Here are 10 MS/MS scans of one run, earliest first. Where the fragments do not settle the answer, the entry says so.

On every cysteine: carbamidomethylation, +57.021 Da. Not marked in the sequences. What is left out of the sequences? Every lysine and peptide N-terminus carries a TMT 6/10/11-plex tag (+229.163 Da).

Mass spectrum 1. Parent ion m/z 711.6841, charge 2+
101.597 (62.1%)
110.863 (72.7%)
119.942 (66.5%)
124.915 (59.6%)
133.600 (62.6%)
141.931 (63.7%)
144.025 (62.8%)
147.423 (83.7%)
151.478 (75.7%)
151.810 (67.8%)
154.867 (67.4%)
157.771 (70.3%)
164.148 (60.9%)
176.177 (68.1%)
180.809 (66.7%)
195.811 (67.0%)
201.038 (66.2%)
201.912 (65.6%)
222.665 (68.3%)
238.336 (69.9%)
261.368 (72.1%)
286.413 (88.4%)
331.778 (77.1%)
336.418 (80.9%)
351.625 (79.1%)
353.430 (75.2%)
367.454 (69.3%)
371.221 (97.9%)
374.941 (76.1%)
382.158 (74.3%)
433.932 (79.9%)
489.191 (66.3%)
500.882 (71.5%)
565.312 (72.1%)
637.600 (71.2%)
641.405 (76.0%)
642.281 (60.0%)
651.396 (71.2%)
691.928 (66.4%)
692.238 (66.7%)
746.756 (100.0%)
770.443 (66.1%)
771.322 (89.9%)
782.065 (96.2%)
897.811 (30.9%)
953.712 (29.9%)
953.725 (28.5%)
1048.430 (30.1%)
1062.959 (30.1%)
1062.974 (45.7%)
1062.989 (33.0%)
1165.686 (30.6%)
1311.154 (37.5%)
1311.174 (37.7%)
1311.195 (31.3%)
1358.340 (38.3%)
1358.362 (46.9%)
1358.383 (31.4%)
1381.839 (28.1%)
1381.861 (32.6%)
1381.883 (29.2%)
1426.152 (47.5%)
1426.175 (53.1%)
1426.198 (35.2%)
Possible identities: unknown

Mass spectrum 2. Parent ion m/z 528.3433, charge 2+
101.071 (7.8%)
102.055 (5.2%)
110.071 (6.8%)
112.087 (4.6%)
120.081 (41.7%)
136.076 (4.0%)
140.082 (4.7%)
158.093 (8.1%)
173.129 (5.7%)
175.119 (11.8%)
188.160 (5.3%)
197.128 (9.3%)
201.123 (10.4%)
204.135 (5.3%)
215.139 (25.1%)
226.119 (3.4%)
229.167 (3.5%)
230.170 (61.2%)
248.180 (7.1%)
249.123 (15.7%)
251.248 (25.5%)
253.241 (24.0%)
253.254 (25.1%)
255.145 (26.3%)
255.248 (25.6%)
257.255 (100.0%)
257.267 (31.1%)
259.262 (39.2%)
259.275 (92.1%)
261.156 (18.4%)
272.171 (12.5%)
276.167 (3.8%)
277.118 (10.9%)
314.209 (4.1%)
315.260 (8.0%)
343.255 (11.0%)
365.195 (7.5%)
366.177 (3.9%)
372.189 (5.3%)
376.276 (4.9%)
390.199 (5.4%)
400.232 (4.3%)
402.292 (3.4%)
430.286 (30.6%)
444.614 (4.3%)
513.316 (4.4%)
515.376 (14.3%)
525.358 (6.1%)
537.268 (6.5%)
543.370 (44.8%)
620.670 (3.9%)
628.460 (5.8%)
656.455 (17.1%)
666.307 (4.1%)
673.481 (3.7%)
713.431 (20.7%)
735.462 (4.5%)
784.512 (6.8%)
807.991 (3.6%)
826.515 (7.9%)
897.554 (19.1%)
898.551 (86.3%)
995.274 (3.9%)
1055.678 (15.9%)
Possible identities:
- ISIIQPR (confidence 90%)
Peak identities:
101.071 imm(Q)
112.087 imm(R-NH3)
158.093 y1-NH3
175.119 y1
230.170 intact tag
255.145 y2-NH3
272.171 y2
314.209 int. SII
315.260 a1
343.255 b1
400.232 y3
402.292 a2
430.286 b2
513.316 y4
515.376 a3
525.358 b3-H2O
543.370 b3
628.460 a4
656.455 b4
713.431 y6
784.512 b5
1055.678 parent

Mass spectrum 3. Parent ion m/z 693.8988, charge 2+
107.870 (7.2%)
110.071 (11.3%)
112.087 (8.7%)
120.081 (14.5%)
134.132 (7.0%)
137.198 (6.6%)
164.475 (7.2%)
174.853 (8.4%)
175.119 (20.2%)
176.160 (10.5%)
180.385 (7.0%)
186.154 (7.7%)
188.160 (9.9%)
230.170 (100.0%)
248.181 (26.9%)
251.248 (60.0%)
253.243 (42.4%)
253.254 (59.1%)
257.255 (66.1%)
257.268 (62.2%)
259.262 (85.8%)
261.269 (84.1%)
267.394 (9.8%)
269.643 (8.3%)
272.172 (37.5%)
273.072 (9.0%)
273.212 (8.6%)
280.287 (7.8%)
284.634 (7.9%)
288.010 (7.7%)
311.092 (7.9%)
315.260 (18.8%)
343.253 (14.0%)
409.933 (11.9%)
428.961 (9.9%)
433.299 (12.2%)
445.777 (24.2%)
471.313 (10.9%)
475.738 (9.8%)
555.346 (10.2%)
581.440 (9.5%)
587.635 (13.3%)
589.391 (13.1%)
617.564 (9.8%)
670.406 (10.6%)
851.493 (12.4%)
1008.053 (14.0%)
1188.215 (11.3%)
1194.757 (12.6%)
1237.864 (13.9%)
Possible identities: no confident match

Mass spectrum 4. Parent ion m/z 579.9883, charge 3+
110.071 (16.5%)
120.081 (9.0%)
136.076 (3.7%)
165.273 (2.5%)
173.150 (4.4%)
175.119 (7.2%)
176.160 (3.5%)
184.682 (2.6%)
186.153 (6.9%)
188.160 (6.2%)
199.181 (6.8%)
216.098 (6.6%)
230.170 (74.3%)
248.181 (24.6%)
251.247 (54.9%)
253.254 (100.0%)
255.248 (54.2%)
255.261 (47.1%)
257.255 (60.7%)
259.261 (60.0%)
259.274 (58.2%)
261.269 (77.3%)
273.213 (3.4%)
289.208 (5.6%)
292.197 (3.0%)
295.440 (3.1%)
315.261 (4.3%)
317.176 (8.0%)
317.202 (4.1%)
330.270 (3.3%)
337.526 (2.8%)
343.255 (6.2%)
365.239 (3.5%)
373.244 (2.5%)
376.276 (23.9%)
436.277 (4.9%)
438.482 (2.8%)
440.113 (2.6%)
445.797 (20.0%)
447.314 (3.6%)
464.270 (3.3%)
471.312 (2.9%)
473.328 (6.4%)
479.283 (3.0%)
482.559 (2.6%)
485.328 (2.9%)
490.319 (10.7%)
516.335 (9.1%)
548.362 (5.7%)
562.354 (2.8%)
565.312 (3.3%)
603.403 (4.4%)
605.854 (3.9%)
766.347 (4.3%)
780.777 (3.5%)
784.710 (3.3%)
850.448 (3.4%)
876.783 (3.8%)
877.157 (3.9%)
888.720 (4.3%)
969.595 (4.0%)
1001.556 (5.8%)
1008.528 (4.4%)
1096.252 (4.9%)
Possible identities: no reliable match

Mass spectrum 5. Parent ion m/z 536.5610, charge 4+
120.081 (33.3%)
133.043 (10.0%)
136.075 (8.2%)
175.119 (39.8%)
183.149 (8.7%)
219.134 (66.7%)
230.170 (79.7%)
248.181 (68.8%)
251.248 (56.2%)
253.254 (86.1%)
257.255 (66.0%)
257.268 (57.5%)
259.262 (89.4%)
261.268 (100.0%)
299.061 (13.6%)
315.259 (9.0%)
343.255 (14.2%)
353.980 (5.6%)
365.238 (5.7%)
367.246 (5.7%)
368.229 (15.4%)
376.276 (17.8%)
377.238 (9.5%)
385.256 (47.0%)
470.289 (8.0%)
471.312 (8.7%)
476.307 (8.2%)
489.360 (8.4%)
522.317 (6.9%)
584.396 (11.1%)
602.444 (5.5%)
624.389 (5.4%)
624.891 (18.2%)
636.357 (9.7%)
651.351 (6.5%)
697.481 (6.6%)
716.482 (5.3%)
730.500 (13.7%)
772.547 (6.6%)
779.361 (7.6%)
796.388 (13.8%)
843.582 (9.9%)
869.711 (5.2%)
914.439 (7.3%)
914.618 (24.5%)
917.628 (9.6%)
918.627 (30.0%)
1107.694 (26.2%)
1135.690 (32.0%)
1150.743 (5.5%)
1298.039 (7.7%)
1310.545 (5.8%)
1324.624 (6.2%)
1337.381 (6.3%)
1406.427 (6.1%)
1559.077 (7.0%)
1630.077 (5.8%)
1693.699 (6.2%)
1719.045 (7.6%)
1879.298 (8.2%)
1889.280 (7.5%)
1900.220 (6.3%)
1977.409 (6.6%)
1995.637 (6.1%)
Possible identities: not identified

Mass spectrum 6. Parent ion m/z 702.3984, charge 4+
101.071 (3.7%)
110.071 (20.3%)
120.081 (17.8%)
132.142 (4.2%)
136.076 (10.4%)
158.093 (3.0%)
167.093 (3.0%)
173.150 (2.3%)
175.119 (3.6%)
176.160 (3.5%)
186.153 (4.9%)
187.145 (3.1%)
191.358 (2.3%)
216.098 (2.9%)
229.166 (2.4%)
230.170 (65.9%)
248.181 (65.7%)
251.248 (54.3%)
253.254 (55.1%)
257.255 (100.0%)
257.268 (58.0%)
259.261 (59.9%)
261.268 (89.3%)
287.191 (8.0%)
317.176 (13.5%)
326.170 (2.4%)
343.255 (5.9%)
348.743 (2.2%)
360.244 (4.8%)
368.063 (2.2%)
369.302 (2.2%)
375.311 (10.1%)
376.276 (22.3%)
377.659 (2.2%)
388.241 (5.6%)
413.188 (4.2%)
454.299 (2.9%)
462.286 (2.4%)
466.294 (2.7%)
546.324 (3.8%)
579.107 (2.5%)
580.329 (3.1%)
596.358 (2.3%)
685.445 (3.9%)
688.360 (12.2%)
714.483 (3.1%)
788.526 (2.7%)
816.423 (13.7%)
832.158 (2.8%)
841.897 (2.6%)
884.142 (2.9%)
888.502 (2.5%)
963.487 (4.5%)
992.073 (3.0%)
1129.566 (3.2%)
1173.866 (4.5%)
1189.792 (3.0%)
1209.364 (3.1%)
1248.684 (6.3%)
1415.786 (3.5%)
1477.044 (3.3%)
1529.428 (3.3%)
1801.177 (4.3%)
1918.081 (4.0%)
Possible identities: not identified

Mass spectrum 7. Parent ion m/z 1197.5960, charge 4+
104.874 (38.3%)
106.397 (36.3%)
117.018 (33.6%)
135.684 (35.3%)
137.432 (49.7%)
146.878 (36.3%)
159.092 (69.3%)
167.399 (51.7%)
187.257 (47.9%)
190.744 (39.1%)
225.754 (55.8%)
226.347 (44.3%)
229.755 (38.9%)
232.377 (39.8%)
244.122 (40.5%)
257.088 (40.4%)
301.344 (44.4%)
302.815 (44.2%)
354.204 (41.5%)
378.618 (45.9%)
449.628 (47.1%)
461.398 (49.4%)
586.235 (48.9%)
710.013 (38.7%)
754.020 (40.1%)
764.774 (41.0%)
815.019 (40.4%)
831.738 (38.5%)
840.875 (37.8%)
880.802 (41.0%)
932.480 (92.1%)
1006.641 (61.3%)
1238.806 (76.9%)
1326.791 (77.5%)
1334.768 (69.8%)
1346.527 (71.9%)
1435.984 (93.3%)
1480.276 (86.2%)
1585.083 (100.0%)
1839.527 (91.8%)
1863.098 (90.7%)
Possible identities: unknown

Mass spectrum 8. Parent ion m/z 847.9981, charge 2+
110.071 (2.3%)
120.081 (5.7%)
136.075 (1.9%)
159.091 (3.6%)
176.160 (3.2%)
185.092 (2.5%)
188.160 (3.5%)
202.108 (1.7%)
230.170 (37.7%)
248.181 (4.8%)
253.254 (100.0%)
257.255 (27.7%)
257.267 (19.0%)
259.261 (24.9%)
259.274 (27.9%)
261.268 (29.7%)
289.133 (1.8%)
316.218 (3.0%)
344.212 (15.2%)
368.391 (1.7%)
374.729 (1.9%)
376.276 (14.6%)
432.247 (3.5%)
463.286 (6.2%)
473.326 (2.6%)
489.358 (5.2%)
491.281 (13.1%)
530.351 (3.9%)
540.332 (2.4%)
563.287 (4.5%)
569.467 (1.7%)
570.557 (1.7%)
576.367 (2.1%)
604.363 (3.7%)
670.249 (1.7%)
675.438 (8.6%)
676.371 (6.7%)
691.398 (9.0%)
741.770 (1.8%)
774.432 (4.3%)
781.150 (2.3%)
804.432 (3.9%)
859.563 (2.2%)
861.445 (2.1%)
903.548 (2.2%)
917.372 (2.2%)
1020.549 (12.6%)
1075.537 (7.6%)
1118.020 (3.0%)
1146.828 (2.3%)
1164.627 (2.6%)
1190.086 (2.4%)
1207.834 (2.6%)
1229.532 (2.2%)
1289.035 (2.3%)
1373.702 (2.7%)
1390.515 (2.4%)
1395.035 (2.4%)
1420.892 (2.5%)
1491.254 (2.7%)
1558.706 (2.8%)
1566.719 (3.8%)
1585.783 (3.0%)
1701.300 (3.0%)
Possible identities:
- NFLSTLDWLK (confidence 98%)
Peak identities:
120.081 imm(F)
159.091 imm(W)
230.170 intact tag
316.218 a1
344.212 b1
376.276 y1
463.286 a2
489.358 y2
491.281 b2
576.367 a3
604.363 b3
675.438 y3
691.398 b4
774.432 b5-H2O
903.548 y5
1020.549 b7

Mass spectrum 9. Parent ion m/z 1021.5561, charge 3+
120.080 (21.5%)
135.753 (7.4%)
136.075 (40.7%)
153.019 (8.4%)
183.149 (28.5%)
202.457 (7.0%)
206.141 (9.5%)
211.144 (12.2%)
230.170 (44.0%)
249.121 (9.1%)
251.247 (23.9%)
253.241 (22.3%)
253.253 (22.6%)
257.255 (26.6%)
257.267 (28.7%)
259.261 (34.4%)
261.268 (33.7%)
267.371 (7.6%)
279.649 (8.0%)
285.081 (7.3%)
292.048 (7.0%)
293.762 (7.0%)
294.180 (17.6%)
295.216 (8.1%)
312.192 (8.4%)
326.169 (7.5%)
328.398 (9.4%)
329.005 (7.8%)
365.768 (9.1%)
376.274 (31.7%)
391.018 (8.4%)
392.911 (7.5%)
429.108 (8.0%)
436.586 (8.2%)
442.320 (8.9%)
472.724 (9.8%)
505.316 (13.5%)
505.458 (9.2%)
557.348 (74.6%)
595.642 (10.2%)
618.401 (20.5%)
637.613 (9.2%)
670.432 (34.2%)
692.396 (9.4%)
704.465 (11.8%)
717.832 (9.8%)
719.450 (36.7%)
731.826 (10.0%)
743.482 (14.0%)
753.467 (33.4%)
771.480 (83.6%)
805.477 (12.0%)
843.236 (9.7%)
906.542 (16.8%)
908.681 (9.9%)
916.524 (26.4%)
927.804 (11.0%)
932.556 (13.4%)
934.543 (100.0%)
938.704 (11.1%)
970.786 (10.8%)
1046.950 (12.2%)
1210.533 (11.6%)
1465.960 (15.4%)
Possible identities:
- VLDLTYPITSMFTGQSFNVTLEK (confidence 90%)
Peak identities:
120.080 imm(F)
136.075 imm(Y)
183.149 int. PI-CO
211.144 int. PI
230.170 intact tag
249.121 int. FT
294.180 int. PIT-H2O
312.192 int. PIT
376.274 y1
442.320 b2
505.316 y2
557.348 b3
618.401 y3
670.432 b4
719.450 y4
743.482 a5
753.467 b5-H2O
771.480 b5
906.542 a6
916.524 b6-H2O
932.556 y6
934.543 b6

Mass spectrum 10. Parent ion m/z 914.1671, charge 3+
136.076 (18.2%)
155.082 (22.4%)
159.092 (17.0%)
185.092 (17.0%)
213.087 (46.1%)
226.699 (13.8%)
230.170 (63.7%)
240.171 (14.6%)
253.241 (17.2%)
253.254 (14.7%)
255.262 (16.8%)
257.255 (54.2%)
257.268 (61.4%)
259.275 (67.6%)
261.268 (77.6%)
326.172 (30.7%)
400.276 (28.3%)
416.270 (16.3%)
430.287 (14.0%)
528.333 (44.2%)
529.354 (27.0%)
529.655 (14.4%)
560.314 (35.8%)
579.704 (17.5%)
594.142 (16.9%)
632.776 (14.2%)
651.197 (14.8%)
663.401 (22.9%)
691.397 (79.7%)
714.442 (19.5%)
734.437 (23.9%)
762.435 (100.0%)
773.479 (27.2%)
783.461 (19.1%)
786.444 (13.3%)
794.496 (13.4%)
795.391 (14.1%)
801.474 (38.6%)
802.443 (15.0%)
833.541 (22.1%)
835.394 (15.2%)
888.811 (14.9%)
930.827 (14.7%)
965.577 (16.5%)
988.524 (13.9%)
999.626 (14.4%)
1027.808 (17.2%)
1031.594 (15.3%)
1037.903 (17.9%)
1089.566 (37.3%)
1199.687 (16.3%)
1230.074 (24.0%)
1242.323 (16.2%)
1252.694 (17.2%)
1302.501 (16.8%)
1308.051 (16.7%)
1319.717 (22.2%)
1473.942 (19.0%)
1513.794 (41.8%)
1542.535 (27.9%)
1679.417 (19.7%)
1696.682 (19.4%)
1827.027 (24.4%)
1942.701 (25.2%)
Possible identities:
- GLQYAPTPGLPDLVTWIEGLQSR (confidence 90%)
Peak identities:
136.076 imm(Y)
159.092 imm(W)
230.170 intact tag
326.172 int. LPD
400.276 b2
528.333 b3
560.314 y5
663.401 a4
691.397 b4
734.437 a5
762.435 b5
802.443 y7
988.524 y8
1089.566 y9
1513.794 y13

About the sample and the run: The sample was obtained from Mytilus galloprovincialis. The sample: material: oocytes; multiplexed conditions: seawater control, DMSO 1.5 M, ethylene glycol 1.5 M, each cryoprotectant with flash freezing or monitored slow freezing; fraction: 8. Enzymatic digestion was performed using trypsin. Instrument | LTQ Orbitrap Elite.